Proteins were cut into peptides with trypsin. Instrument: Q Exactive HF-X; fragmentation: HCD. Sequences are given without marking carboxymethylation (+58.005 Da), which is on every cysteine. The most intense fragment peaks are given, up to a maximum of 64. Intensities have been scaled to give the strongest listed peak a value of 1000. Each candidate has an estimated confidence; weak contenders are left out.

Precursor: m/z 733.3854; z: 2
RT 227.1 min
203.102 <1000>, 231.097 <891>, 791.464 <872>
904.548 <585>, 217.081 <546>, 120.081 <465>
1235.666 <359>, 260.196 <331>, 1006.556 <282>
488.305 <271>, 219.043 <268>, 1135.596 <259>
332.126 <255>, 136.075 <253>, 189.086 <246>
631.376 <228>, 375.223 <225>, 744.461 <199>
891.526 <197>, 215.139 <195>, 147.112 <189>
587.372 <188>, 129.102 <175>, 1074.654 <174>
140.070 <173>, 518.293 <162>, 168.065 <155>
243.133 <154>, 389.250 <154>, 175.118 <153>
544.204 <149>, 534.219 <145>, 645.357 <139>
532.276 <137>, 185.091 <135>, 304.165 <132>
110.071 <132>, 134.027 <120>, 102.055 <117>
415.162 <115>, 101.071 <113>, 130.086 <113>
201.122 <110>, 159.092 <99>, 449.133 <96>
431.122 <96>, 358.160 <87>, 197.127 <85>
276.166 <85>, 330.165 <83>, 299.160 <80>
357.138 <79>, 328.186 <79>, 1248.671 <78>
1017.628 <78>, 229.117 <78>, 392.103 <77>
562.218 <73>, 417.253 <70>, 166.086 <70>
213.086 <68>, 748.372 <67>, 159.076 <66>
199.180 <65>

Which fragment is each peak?
mz,ion
203.102,a2
231.097,b2
791.464,y7
904.548,y8
120.081,imm(F)
1235.666,y11
260.196,y2
488.305,y4
219.043,int CG
332.126,int CGL
375.223,y3
147.112,y1
587.372,y5
129.102,y1-H2O
1074.654,y10
544.204,b5-H2O
534.219,a5
304.165,int GFV
102.055,imm(E)
130.086,y1-NH3
201.122,int LD-CO
449.133,b4
431.122,b4-H2O
328.186,int VLD
1017.628,y9
229.117,int LD
562.218,b5
213.086,b2-H2O

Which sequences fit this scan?
TECGLLGFVLDLK (prob. 99%)

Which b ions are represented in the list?
b2, b4 and b5.